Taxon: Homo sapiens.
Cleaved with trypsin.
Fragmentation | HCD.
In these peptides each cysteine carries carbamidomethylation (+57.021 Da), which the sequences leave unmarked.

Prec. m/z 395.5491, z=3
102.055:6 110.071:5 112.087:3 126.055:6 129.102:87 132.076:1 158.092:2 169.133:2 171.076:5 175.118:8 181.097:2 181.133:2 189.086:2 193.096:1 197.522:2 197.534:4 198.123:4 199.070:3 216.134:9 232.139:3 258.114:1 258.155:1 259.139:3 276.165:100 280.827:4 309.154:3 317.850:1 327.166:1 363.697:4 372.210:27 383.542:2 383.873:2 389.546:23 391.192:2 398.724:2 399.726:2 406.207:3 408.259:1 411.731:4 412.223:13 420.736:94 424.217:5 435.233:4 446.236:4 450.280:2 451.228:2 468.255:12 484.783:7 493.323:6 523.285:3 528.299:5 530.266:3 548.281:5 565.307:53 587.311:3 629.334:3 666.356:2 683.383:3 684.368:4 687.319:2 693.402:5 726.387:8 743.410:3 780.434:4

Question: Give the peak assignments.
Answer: y1 at 175.12 | y2 at 276.17 | y3 at 391.19 | y6 at 743.41 | y6++ at 372.21 | y7++ at 420.74 | y7+++ at 280.83 | y8++ at 484.78 | y9++ at 528.30 | y1-NH3 at 158.09 | y2-H2O at 258.16 | y2-NH3 at 259.14 | y4-NH3 at 530.27 | y5-NH3 at 629.33 | y6-NH3 at 726.39 | y6-NH3++ at 363.70 | y7-H2O++ at 411.73 | y7-NH3++ at 412.22 | b2-H2O at 199.07 | b3-H2O at 327.17 | b4-H2O at 424.22 | b8-H2O++ at 446.24 | a1 at 102.06 | a2 at 189.09 | prec-H2O+++ at 389.55 | int(SK-H2O) at 198.12 | int(SK) at 216.13 | int(PPVR) at 450.28 | int(PVRD) at 468.26 | int(PPVRD) at 565.31 | int(PPVRDT) at 666.36 | R-NH3 immonium at 112.09

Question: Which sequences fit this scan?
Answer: ESKPPVRDTR (99%)